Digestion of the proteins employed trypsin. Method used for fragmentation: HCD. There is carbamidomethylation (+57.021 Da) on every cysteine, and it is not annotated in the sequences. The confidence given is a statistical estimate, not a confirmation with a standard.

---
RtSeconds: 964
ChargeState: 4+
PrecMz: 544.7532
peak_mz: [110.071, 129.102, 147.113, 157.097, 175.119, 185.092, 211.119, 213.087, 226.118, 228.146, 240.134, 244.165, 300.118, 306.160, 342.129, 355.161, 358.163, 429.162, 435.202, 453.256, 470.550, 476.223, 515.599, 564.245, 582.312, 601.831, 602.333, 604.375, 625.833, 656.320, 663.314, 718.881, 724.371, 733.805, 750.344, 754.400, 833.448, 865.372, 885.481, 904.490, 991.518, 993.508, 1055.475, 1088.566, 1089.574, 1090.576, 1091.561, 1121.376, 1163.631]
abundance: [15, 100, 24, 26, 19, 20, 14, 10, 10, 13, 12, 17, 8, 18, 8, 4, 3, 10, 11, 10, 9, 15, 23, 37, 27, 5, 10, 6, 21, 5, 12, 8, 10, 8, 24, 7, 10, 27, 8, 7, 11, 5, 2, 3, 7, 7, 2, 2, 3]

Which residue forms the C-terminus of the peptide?
That is arginine (R).

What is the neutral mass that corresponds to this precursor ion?
2174.984 Da, where the mass equals 4 times (m/z − 1.00728).

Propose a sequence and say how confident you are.
- ARPQEKDDDQKDSVEEMR: 99%

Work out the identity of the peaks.
y1 at 175.12 | y2 at 306.16 | y3 at 435.20 | y4 at 564.25 | y5 at 663.31 | y6 at 750.34 | y7 at 865.37 | y12 2+ at 733.81 | b2 at 228.15 | b4 at 453.26 | b9 at 1055.48 | b11 2+ at 656.32 | b12 3+ at 476.22 | b2-NH3 at 211.12 | int. PQE at 355.16 | int. VEE at 358.16

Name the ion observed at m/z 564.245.
m/z 564.245 is y4: the last 4 residues (EEMR), charge 1+.

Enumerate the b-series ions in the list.
b2, b4, b9, b11 and b12.

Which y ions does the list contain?
y1, y2, y3, y4, y5, y6, y7 and y12.